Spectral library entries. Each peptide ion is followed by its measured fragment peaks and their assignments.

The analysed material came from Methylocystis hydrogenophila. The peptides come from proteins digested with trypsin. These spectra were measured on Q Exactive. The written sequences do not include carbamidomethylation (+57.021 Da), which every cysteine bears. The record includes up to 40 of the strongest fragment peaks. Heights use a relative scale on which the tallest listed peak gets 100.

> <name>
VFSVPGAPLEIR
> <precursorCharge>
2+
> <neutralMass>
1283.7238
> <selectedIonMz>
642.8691
m/z	相対強度	帰属
120.081	18	imm F
136.076	9
155.081	3	int. PG
159.113	4
175.119	5	y1+
185.165	41
213.160	19
218.150	2
219.149	21	a2+
226.119	4	int. PGA
247.144	23	b2+
284.196	2
288.202	6	y2+
299.139	4
316.165	49	b3-H2O+
325.186	3	int. VPGA
334.176	20	b3+
387.239	7
398.732	3
404.214	6
405.256	2
415.234	7	b4-H2O+
426.750	17	y8++
447.258	12
517.299	7
616.368	5
627.383	7	y5+
729.451	8
755.441	7	y7+
760.382	3
796.456	7
835.464	2	y8-NH3+
842.536	4
852.493	100	y8+
893.508	4
951.567	3	y9+
1000.603	7
1038.594	14	y10+
1053.629	3
1071.640	22
Certainty: 0.99

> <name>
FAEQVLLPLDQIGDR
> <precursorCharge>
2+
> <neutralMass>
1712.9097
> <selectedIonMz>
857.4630
m/z	相対強度	帰属
120.081	9	imm F
136.076	2
175.119	11	y1+
191.118	5	a2+
200.140	2	int. QV-CO
201.087	3	int. AE
219.113	10	b2+
228.134	3	int. QV
240.098	5	int. EQ-H2O
243.133	3
244.092	2	int. DQ
246.156	3
258.108	9	int. EQ
329.146	8	int. AEQ
339.166	4	int. EQV-H2O
341.219	2	int. QVL
347.167	3	y3+
348.155	8	b3+
357.177	5	int. EQV
365.182	5
428.214	5	int. AEQV
476.214	12	b4+
530.260	4
541.298	4
547.286	5	a5+
558.256	3	b5-NH3+
575.283	11	b5+
588.310	11	y5+
589.307	4
643.346	4
688.367	9	b6+
696.377	4
703.332	3	y6+
801.450	4	b7+
913.474	100	y8+
1026.558	30	y9+
1139.641	41	y10+
1191.672	3
1238.712	12	y11+
1366.776	3	y12+
Certainty: 0.99

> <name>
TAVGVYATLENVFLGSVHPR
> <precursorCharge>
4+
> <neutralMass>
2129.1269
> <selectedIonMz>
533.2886
m/z	相対強度	帰属
157.097	4	int. VG
173.092	25	b2+
175.119	9	y1+
186.123	16	int. NV-CO
187.144	15	int. TL-CO
211.180	7
214.119	7	int. NV
215.139	13	int. TL
226.082	10	int. EN-H2O
233.165	13
235.108	4	int. YA
244.092	12	int. EN
272.172	33	y2+
311.172	6	b4-H2O+
325.150	6	int. ENV-H2O
326.680	8	y6++
329.182	12	b4+
336.157	4	int. YAT
343.162	7	int. ENV
357.176	4	int. LEN
361.187	8	int. NVF
381.190	4	int. GSVH
383.222	11	y7++
409.230	13	y3+
428.249	11	b5+
456.759	12	y8++
474.237	8
508.295	6	y4+
573.304	10	b6-H2O+
595.330	13	y5+
627.833	7	y11++
644.338	7	b7-H2O+
652.353	100	y6+
662.347	7	b7+
745.390	8	b8-H2O+
765.436	50	y7+
770.421	4	y14++
912.506	55	y8+
1011.573	7	y9+
1125.613	6	y10+
Certainty: 0.99